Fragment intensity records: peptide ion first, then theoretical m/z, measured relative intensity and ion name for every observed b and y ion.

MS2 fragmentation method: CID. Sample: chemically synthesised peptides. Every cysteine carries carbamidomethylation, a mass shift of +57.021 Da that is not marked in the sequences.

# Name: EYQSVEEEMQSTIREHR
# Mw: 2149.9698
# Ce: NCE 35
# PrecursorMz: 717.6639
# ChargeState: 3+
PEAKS
221.114; I=2 y3++
293.113; I=8 b2+
299.164; I=3 y4++
312.178; I=17 y2+
355.706; I=11 y5++
406.230; I=14 y6++
421.172; I=14 b3+
441.220; I=5 y3+
449.746; I=38 y7++
508.204; I=8 b4+
513.776; I=33 y8++
579.296; I=64 y9++
597.322; I=7 y4+
607.272; I=11 b5+
643.817; I=94 y10++
708.338; I=238 y11++
710.406; I=1 y5+
736.315; I=2 b6+
772.860; I=999 y12++
811.453; I=3 y6+
822.394; I=171 y13++
865.910; I=497 y14++
898.485; I=4 y7+
920.407; I=10 b15++
929.939; I=153 y15++
988.936; I=5 b16++
994.400; I=4 b8+
1026.544; I=1 y8+
1157.584; I=2 y9+
1253.499; I=2 b10+
1286.627; I=1 y10+
1340.531; I=1 b11+
1554.663; I=1 b13+

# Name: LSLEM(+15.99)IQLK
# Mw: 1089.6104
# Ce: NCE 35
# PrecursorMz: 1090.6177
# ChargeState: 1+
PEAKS
314.207; I=7 b3+
388.255; I=353 y3+
443.250; I=70 b4+
501.340; I=430 y4+
590.285; I=332 b5+
648.375; I=500 y5+
703.370; I=372 b6+
777.417; I=190 y6+
831.428; I=999 b7+
890.502; I=289 y7+
944.512; I=959 b8+
977.534; I=130 y8+

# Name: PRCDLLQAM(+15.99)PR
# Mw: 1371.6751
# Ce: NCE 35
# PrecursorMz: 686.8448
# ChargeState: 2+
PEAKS
254.161; I=148 b2+
272.172; I=380 y2+
366.197; I=19 y6++
414.192; I=32 b3+
419.207; I=26 y3+
442.226; I=79 b7++
477.745; I=46 b8++
480.253; I=21 y8++
490.244; I=78 y4+
529.219; I=999 b4+
551.263; I=34 b9++
560.268; I=96 y9++
599.789; I=67 b10++
618.303; I=106 y5+
638.318; I=162 y10++
642.303; I=251 b5+
731.387; I=87 y6+
755.387; I=86 b6+
844.471; I=644 y7+
883.445; I=123 b7+
954.483; I=100 b8+
959.498; I=53 y8+
1101.518; I=273 b9+
1119.529; I=192 y9+
1198.571; I=89 b10+

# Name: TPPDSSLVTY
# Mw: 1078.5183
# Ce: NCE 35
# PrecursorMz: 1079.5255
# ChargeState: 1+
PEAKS
382.197; I=2 y3+
411.187; I=27 b4+
495.281; I=3 y4+
498.219; I=35 b5+
582.313; I=4 y5+
585.251; I=37 b6+
669.345; I=16 y6+
698.336; I=226 b7+
784.372; I=4 y7+
797.404; I=999 b8+
881.425; I=178 y8+
898.452; I=369 b9+
978.478; I=98 y9+

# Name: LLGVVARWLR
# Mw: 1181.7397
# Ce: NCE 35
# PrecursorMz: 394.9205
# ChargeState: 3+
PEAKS
175.119; I=2 y1+
227.175; I=90 b2+
284.197; I=4 b3+
288.203; I=7 y2+
315.695; I=5 y4++
351.214; I=20 y5++
355.240; I=10 b7++
383.265; I=19 b4+
400.748; I=22 y6++
448.279; I=2 b8++
450.282; I=11 y7++
474.282; I=23 y3+
478.793; I=999 y8++
482.334; I=2 b5+
504.821; I=1 b9++
535.335; I=112 y9++
553.371; I=1 b6+
701.421; I=1 y5+
800.489; I=1 y6+
899.557; I=1 y7+